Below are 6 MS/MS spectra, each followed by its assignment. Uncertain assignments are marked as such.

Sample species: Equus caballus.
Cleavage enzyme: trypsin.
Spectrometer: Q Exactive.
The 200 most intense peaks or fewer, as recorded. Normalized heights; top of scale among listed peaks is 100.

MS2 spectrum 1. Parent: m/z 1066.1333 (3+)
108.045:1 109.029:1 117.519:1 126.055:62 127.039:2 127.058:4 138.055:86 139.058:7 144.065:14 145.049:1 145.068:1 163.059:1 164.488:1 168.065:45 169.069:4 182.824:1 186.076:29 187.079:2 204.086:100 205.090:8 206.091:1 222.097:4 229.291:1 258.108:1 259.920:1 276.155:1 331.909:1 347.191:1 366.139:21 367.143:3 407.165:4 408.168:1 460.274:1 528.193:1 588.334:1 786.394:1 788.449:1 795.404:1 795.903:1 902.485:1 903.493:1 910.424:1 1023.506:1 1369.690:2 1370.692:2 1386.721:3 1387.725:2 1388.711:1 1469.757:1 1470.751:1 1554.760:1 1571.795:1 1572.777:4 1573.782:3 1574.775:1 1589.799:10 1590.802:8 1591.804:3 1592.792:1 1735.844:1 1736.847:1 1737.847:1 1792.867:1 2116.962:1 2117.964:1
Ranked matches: none found

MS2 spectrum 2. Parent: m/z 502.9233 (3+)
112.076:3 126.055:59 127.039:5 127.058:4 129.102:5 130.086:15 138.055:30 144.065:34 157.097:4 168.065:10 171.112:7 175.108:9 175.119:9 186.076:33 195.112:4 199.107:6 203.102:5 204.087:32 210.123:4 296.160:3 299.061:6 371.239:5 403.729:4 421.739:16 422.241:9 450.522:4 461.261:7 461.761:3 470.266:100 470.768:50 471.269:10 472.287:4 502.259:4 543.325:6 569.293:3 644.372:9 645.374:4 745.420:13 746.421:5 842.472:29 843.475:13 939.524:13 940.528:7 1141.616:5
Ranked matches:
#1 TTPPTTATPVR and O-linked sugar of composition HexNAc1Hex1 (+365.132 Da), position not fixed by the fragments 90%
Labelled peaks: 470.266 -> y9++ | 470.768 -> y9++ M+1 | 144.065 -> oxonium HexNAc fragment | 186.076 -> oxonium HexNAc-H2O | 204.087 -> oxonium HexNAc | 138.055 -> oxonium HexNAc fragment | 842.472 -> y8 | 421.739 -> y8++ | 939.524 -> y9 | 745.420 -> y7 | 843.475 -> y8 M+1 | 168.065 -> oxonium HexNAc-2H2O | 471.269 -> y9++ M+2 | 644.372 -> y6 | 175.108 -> a2 | 422.241 -> y8++ M+1 | 175.119 -> y1 | 940.528 -> y9 M+1 | 171.112 -> internal TP-CO | 461.261 -> y9-H2O++ | 199.107 -> internal TP | 543.325 -> y5 | 1141.616 -> Y0 | 746.421 -> y7 M+1 | 203.102 -> b2 | 371.239 -> y3 | 195.112 -> internal PP | 472.287 -> y4 | 645.374 -> y6 M+1 | 569.293 -> internal PPTTAT | 461.761 -> y9-H2O++ M+1 | 296.160 -> internal TPP

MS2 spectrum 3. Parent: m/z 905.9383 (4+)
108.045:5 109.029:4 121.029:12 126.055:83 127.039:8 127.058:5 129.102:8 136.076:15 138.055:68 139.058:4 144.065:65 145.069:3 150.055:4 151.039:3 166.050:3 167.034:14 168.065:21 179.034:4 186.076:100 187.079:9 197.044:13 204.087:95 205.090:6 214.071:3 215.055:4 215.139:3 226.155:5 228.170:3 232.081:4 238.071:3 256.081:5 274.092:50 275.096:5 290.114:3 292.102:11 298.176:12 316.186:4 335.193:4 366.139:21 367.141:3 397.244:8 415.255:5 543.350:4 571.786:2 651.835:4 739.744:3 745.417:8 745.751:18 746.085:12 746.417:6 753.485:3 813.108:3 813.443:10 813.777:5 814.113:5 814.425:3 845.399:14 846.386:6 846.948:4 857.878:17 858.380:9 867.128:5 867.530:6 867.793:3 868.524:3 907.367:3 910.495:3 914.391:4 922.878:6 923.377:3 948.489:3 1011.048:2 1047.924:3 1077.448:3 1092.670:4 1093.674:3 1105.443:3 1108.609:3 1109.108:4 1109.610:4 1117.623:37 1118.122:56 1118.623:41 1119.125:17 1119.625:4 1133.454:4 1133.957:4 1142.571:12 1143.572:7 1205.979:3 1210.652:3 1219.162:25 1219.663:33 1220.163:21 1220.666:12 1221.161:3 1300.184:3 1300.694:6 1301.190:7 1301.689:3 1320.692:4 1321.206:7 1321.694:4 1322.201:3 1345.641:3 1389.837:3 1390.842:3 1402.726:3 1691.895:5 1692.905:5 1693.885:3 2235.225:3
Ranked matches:
#1 ITTVKPINPKPSLPPNSDTSK with O-linked sugar of composition HexNAc3Hex3NeuAc1 (+1386.492 Da) (unlocalised) 90%
Labelled peaks: 186.076 -> oxonium HexNAc-H2O | 204.087 -> oxonium HexNAc | 138.055 -> oxonium HexNAc fragment | 144.065 -> oxonium HexNAc fragment | 1118.122 -> Y0++ M+1 | 274.092 -> oxonium NeuAc-H2O | 1118.623 -> Y0++ M+2 | 1117.623 -> Y0++ | 1219.663 -> Y1++ M+1 | 1219.162 -> Y1++ | 1220.163 -> Y1++ M+2 | 366.139 -> oxonium HexHexNAc | 168.065 -> oxonium HexNAc-2H2O | 745.751 -> Y0+++ M+1 | 1119.125 -> Y0++ M+3 | 845.399 -> y8 | 298.176 -> b3-H2O | 1220.666 -> Y1++ M+3 | 746.085 -> Y0+++ M+2 | 1142.571 -> y11 | 292.102 -> oxonium NeuAc | 187.079 -> oxonium HexNAc-H2O M+1 | 129.102 -> y1-H2O | 745.417 -> Y0+++ | 397.244 -> b11+++ | 1143.572 -> y11 M+1 | 205.090 -> oxonium HexNAc M+1 | 867.530 -> b8 | 746.417 -> Y0+++ M+3 | 226.155 -> internal KP | 1692.905 -> y16 M+1 | 275.096 -> oxonium NeuAc-H2O M+1 | 1691.895 -> y16 | 415.255 -> b4 | 139.058 -> oxonium HexNAc fragment M+1 | 316.186 -> b3 | 1092.670 -> b10 | 335.193 -> y3 | 543.350 -> b5 | 1093.674 -> b10 M+1 | 910.495 -> y17++ | 1389.837 -> b13 | 753.485 -> b7 | 367.141 -> oxonium HexHexNAc M+1 | 813.108 -> Y1+++ | 215.139 -> b2 | 145.069 -> oxonium HexNAc fragment M+1 | 228.170 -> internal VK | 1390.842 -> b13 M+1 | 571.786 -> y11++

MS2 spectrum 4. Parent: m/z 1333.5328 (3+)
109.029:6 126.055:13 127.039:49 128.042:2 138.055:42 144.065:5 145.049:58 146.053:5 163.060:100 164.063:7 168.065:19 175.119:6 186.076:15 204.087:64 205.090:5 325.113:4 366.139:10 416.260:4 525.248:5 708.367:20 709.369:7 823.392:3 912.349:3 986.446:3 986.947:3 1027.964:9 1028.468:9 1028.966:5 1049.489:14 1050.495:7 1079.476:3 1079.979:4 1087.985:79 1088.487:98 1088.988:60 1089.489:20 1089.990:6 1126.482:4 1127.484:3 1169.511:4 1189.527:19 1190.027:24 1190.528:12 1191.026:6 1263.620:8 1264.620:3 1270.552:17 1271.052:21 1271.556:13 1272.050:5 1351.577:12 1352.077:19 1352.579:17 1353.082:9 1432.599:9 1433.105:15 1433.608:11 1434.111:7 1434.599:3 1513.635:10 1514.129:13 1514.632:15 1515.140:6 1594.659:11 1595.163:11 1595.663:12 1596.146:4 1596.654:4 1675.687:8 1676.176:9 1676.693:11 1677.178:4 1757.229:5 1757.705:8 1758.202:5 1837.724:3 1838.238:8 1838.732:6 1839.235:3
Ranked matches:
#1 YRC[Carbamidomethyl]N[Glycan:HexNAc2Hex10]DTIPEDYEIQR 90%
Labelled peaks: 1088.487 -> Y1++ M+1 | 1087.985 -> Y1++ | 204.087 -> oxonium HexNAc | 1088.988 -> Y1++ M+2 | 138.055 -> oxonium HexNAc fragment | 1190.027 -> Y2++ M+1 | 1271.052 -> Y3++ M+1 | 708.367 -> y5 | 1089.489 -> Y1++ M+3 | 1352.077 -> Y4++ M+1 | 168.065 -> oxonium HexNAc-2H2O | 1189.527 -> Y2++ | 1270.552 -> Y3++ | 1352.579 -> Y4++ M+2 | 186.076 -> oxonium HexNAc-H2O | 1433.105 -> Y5++ M+1 | 1049.489 -> y8 | 1271.556 -> Y3++ M+2 | 1190.528 -> Y2++ M+2 | 1351.577 -> Y4++ | 1433.608 -> Y5++ M+2 | 366.139 -> oxonium HexHexNAc | 1353.082 -> Y4++ M+3 | 1432.599 -> Y5++ | 1263.620 -> y10 | 1050.495 -> y8 M+1 | 709.369 -> y5 M+1 | 1434.111 -> Y5++ M+3 | 175.119 -> y1 | 1191.026 -> Y2++ M+3 | 205.090 -> oxonium HexNAc M+1 | 144.065 -> oxonium HexNAc fragment | 525.248 -> y8++ | 1272.050 -> Y3++ M+3 | 416.260 -> y3 | 1264.620 -> y10 M+1 | 986.446 -> Y0++ | 823.392 -> y6 | 986.947 -> Y0++ M+1

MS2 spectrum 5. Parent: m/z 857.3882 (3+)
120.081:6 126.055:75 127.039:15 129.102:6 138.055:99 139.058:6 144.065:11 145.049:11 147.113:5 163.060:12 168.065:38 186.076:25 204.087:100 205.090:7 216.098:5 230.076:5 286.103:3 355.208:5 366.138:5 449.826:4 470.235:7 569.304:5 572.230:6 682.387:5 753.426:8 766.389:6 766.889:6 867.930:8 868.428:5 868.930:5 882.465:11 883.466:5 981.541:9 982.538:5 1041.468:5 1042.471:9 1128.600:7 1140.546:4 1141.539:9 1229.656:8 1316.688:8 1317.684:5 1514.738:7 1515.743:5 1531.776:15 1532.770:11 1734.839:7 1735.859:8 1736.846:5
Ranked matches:
#1 TNSTFVEALVDHAK carrying about 1038 Da of N-glycan of unsettled composition 90%
Labelled peaks: 204.087 -> oxonium HexNAc | 138.055 -> oxonium HexNAc fragment | 168.065 -> oxonium HexNAc-2H2O | 186.076 -> oxonium HexNAc-H2O | 1531.776 -> Y0 | 1532.770 -> Y0 M+1 | 882.465 -> y8 | 144.065 -> oxonium HexNAc fragment | 981.541 -> y9 | 1229.656 -> y11 | 1316.688 -> y12 | 867.930 -> Y1++ | 753.426 -> y7 | 1128.600 -> y10 | 205.090 -> oxonium HexNAc M+1 | 1734.839 -> Y1 | 470.235 -> y4 | 766.889 -> Y0++ M+1 | 766.389 -> Y0++ | 139.058 -> oxonium HexNAc fragment M+1 | 120.081 -> imm F | 129.102 -> y1-H2O | 1317.684 -> y12 M+1 | 147.113 -> y1 | 355.208 -> y3 | 868.428 -> Y1++ M+1 | 216.098 -> b2 | 366.138 -> oxonium HexHexNAc | 883.466 -> y8 M+1 | 569.304 -> y5 | 982.538 -> y9 M+1 | 868.930 -> Y1++ M+2 | 682.387 -> y6 | 286.103 -> b3-NH3

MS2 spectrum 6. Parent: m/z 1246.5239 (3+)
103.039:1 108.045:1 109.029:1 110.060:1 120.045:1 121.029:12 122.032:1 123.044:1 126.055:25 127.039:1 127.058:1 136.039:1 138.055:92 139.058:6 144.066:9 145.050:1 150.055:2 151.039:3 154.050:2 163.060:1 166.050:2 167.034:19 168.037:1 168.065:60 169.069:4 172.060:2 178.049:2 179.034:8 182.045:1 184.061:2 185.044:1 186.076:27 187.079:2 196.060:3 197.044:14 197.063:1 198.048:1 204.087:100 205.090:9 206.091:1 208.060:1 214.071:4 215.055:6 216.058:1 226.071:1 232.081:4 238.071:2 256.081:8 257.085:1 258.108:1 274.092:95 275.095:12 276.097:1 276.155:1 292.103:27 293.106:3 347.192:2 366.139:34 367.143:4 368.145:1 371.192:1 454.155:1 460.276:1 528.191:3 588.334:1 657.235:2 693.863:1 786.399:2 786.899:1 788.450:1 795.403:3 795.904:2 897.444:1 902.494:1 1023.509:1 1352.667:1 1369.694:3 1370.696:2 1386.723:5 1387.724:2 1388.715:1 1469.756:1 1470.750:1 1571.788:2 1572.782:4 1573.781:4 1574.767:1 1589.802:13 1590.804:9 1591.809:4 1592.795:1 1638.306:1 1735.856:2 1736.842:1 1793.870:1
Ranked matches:
#1 QELN[Glycan:HexNAc4Hex5Fuc1NeuAc2]NSLQLAEK 90%
Labelled peaks: 204.087 -> oxonium HexNAc | 274.092 -> oxonium NeuAc-H2O | 138.055 -> oxonium HexNAc fragment | 168.065 -> oxonium HexNAc-2H2O | 366.139 -> oxonium HexHexNAc | 292.103 -> oxonium NeuAc | 186.076 -> oxonium HexNAc-H2O | 1589.802 -> Y1 | 275.095 -> oxonium NeuAc-H2O M+1 | 1590.804 -> Y1 M+1 | 205.090 -> oxonium HexNAc M+1 | 144.066 -> oxonium HexNAc fragment | 139.058 -> oxonium HexNAc fragment M+1 | 1386.723 -> Y0 | 169.069 -> oxonium HexNAc-2H2O M+1 | 367.143 -> oxonium HexHexNAc M+1 | 1591.809 -> Y1 M+2 | 293.106 -> oxonium NeuAc M+1 | 795.403 -> Y1++ | 528.191 -> oxonium Hex2HexNAc | 657.235 -> oxonium HexHexNAcNeuAc | 1387.724 -> Y0 M+1 | 795.904 -> Y1++ M+1 | 187.079 -> oxonium HexNAc-H2O M+1 | 347.192 -> y3 | 1735.856 -> Y1+Fuc | 588.334 -> y5 | 258.108 -> b2 | 788.450 -> y7 | 368.145 -> oxonium HexHexNAc M+2 | 276.097 -> oxonium NeuAc-H2O M+2 | 206.091 -> oxonium HexNAc M+2